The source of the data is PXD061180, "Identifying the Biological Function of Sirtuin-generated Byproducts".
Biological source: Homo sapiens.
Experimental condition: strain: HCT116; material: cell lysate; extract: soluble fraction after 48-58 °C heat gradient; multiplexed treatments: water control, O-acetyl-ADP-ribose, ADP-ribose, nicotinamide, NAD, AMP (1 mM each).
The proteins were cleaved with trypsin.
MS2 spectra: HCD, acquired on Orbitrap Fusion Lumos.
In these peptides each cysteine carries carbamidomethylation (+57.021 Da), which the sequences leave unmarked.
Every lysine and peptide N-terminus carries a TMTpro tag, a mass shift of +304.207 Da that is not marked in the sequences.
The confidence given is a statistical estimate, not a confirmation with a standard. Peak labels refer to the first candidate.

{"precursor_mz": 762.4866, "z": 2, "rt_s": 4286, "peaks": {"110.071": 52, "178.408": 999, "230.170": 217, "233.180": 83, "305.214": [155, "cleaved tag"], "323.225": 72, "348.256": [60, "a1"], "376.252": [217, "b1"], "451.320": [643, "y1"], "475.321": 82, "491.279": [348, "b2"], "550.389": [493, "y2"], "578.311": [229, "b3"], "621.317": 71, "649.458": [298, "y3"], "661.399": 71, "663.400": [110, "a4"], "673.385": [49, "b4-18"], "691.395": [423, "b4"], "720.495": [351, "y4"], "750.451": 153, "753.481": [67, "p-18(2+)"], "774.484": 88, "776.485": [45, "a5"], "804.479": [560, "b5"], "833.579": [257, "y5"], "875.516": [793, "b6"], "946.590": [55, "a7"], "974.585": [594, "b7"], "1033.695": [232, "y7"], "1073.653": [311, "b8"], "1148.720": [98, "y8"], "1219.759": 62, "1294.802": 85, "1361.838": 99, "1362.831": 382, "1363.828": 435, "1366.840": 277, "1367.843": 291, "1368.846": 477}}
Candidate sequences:
* ADSLLAVVK 99%
Formula: C57[13C]14H124N12[15N]4O19; Mass error: +0.4 ppm; Bonds covered: 8 of 8; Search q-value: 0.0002; Measured neutral mass: 1522.959 Da